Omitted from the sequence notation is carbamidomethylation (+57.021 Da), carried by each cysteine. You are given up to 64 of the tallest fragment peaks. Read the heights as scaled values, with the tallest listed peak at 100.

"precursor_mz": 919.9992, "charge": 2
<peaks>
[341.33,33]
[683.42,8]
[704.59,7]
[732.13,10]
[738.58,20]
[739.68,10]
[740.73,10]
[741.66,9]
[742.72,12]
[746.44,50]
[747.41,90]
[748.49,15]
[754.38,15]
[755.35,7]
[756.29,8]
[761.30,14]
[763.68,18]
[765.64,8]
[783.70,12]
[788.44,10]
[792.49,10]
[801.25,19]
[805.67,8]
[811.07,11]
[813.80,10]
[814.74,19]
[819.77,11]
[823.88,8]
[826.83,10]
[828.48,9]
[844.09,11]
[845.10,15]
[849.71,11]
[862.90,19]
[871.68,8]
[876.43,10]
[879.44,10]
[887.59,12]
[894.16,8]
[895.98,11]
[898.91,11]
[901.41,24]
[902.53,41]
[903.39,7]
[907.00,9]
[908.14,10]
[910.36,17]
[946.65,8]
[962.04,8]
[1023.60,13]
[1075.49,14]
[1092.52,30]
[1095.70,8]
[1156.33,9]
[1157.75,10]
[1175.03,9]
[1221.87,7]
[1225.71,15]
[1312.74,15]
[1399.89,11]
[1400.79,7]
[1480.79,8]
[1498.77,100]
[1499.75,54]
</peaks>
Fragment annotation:
341.33 y(3) +PPK
747.41 y(7)
1023.60 y(9) +FE
1225.71 y(11) +SD
1312.74 y(12) +S
1092.52 b(10)
1498.77 b(14)
704.59 y(13)-H2O^2+
683.42 b(7)-H2O
946.65 b(9)-NH3
1075.49 b(10)-NH3
1480.79 b(14)-H2O
788.44 a(8)
876.43 y(8) or y(16)^2+
748.49 y(7) isotope
1499.75 b(14) isotope
Ranking:
  SVNLLSSDFEPPIVPPK: near certain, 99%
Modified residues: none
Chemical formula: C85H135N19O26
Calculated monoisotopic mass: 1837.9826 Da
Matched intensity: 41%
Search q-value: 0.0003

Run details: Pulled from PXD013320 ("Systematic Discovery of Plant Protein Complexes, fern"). Sample origin: Ceratopteris richardii. The peptides come from proteins digested with trypsin. The instrument used was Orbitrap Fusion. Fragment m/z values are accurate only to about 0.5.